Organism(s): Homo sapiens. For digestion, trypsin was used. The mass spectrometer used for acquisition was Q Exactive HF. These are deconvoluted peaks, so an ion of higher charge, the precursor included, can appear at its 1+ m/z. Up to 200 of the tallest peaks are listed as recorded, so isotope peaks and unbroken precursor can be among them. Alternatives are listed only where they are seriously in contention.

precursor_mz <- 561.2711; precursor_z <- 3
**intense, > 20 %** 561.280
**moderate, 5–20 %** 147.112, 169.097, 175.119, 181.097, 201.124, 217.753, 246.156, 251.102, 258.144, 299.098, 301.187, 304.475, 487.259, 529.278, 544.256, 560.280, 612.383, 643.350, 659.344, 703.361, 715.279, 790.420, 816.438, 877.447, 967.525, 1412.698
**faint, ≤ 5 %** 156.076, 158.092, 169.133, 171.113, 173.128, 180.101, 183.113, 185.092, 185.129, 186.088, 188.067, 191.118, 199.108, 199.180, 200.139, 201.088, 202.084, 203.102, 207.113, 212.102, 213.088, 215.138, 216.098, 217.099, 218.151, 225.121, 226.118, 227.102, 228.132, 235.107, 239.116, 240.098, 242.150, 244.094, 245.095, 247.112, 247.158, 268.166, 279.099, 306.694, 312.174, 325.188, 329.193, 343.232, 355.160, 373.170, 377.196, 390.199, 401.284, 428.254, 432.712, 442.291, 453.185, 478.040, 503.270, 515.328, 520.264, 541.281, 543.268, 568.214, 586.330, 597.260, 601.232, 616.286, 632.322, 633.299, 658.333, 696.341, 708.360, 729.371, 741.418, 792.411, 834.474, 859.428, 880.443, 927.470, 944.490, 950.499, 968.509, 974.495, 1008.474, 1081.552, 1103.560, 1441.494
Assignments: 612.38 y5, 175.12 y1, 967.53 y8, 715.28 b6, 741.42 y6, 245.10 b2-H2O, 235.11 a2, 306.69 y5^2+, 515.33 y4, 1081.55 y9, 453.19 int. SNHN, 541.28 y9^2+, 158.09 y1-NH3, 658.33 y11-NH3^2+, 325.19 int. PNI, 950.50 y8-NH3, 601.23 b5, 401.28 y3
Candidates:
- FDSNHNPEEPNIIR: 0.98
PTMs: none | Calculated mass: 1680.7856 Da | Mass error: +3.5 ppm | Matched intensity: 17% | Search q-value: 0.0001